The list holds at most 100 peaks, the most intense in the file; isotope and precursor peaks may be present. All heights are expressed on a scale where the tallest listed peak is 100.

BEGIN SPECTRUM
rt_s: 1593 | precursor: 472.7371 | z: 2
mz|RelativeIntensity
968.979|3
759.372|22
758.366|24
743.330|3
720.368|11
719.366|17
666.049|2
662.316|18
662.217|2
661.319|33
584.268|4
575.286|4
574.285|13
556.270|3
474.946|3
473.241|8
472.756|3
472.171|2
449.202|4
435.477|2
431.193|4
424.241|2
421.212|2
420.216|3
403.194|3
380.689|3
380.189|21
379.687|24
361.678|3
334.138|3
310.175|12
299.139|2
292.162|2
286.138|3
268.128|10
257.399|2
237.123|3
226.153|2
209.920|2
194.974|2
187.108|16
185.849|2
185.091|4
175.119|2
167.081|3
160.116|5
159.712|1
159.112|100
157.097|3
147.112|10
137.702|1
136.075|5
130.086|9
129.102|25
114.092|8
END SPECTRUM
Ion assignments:
147.112  y1
310.175  y2
574.285  y4
661.319  y5
758.366  y6
379.687  y6(2+)
187.108  b2
129.102  y1-H2O
130.086  y1-NH3
292.162  y2-H2O
556.270  y4-H2O
420.216  y7-H2O(2+)
159.112  a2
157.097  internal PS-CO
167.081  internal PS-H2O
185.091  internal PS
268.128  internal PST-H2O
286.138  internal PST
449.202  internal PSTY
136.075  Imm-Y
160.116  a2+i
380.189  y6(2+)+i
380.689  y6(2+)+2i
575.286  y4+i
759.372  y6+i
Peptide call: SVPSTYYK
Match confidence: very high, 99%
Modified residues: none; Molecular formula: C44H65N9O14; Monoisotopic mass: 943.4651 Da; Matched intensity: 74%; Protein: 4-hydroxyphenylpyruvate dioxygenase (HPD, P32754); Location: 290-297

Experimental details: The sample was obtained from Homo sapiens. These are HCD spectra.